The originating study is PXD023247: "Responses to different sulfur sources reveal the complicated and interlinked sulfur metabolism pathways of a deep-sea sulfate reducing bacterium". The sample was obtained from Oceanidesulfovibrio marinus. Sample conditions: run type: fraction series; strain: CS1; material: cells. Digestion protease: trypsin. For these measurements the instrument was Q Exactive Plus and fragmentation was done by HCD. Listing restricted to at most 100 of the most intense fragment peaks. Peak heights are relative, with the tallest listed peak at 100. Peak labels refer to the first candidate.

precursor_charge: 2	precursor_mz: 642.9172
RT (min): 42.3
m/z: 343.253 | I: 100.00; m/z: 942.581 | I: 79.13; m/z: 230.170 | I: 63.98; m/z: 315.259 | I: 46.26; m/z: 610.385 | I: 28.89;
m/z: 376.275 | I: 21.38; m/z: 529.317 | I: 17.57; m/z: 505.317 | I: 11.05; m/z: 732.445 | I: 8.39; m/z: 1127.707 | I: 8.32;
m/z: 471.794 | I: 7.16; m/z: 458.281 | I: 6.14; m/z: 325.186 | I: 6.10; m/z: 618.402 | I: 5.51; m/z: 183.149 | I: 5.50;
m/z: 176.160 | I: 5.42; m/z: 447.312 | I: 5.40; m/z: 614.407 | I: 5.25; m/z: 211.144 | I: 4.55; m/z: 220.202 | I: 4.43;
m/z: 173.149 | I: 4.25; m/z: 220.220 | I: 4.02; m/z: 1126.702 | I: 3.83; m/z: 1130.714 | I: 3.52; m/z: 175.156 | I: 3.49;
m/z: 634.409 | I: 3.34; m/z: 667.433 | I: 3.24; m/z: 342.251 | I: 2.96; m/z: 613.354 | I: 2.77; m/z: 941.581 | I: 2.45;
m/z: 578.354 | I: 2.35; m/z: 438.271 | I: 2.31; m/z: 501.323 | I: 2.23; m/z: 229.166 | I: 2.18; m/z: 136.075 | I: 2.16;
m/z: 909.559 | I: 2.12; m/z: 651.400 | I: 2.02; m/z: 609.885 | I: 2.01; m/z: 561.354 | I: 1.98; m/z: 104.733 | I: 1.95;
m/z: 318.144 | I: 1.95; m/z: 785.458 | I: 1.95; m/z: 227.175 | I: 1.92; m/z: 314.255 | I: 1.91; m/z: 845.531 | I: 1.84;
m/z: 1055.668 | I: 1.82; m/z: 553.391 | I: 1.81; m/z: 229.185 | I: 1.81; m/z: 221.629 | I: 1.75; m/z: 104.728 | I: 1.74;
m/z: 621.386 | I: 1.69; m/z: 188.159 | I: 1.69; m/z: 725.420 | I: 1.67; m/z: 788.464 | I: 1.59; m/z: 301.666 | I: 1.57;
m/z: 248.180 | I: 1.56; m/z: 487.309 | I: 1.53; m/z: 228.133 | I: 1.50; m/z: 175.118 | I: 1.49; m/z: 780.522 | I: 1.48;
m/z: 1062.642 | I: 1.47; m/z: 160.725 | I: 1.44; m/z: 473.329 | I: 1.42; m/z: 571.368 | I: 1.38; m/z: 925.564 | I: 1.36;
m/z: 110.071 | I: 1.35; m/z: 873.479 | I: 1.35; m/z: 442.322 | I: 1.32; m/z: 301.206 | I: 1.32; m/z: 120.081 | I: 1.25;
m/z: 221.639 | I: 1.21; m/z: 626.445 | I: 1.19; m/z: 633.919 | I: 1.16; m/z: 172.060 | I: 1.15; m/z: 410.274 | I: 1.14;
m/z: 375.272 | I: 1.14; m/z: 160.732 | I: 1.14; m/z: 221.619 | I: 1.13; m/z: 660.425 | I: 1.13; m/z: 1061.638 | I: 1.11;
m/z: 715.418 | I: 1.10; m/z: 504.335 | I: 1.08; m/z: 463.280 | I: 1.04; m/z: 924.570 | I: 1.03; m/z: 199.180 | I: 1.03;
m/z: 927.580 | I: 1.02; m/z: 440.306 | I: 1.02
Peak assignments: 376.28 y1 +K[TMT6plex], 505.32 y2 +E, 618.40 y3 +I, 732.45 y4 +N, 845.53 y5 +L, 942.58 y6 +P, 471.79 y6++, 343.25 b1 +[TMT6plex]-I, 440.31 b2 +P, 553.39 b3 +L, 667.43 b4 +N, 780.52 b5 +I, 909.56 b6 +E, 487.31 y2-H2O, 715.42 y4-NH3, 924.57 y6-H2O, 925.56 y6-NH3, 463.28 y6-NH3++, 315.26 a1, 634.41 precursor-NH3++, 183.15 int PL-CO, 211.14 int PL, 228.13 int LN, 325.19 int PLN, 438.27 int PLNI, 230.17 whole tag
Possible sequences:
1. [TMT6plex]-IPLNIEK[TMT6plex] (0.99)
PTMs: a TMT 6/10/11-plex tag on the N-terminus and a TMT 6/10/11-plex tag on K7
Elemental formula: C54[13C]8H107N11[15N]2O15
Precursor mass error: -1.6 ppm
Intensity explained: 68%
Backbone bonds with an ion: 6 of 6
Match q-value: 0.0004
Precursor neutral mass: 1283.820 Da
Order not shown by the fragments: none